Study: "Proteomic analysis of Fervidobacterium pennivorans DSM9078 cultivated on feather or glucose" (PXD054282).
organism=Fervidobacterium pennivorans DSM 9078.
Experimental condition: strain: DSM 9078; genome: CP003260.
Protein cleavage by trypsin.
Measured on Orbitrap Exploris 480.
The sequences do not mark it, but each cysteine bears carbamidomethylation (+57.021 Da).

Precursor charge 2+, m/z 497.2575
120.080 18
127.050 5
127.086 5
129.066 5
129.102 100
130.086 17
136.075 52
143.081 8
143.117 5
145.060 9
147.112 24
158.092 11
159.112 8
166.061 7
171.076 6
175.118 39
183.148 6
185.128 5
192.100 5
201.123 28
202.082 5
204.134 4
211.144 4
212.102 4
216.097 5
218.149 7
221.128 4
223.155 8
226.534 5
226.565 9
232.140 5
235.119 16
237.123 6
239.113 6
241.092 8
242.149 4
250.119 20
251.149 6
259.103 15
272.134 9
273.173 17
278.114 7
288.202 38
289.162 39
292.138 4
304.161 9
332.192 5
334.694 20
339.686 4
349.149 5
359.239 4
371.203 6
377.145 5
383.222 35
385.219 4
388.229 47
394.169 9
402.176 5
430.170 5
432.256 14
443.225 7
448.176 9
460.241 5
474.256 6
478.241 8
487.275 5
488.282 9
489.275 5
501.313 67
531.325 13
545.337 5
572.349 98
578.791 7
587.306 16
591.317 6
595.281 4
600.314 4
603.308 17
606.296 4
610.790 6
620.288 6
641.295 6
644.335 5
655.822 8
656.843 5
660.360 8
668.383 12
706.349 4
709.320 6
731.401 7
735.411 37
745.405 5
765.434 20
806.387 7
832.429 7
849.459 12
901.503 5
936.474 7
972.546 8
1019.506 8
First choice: GSNYALVGGR
Posterior probability: 0.99
Mods: none; Chemical formula: C42H68N14O14; Theoretical neutral mass: 992.5039 Da; Precursor mass error: -3.5 ppm; Bond coverage: 8 of 9; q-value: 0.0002; Organism: Fervidobacterium pennivorans; Observed mass: 992.500 Da
Peak identities: 127.050 -> b2-H2O | 136.075 -> immonium Y | 145.060 -> b2 | 158.092 -> y1-NH3 | 175.118 -> y1 | 232.140 -> y2 | 241.092 -> b3-H2O | 259.103 -> b3 | 272.134 -> y3-NH3 | 289.162 -> y3 | 349.149 -> int(NYA) | 371.203 -> y4-NH3 | 388.229 -> y4 | 501.313 -> y5 | 572.349 -> y6 | 735.411 -> y7 | 832.429 -> y8-NH3 | 849.459 -> y8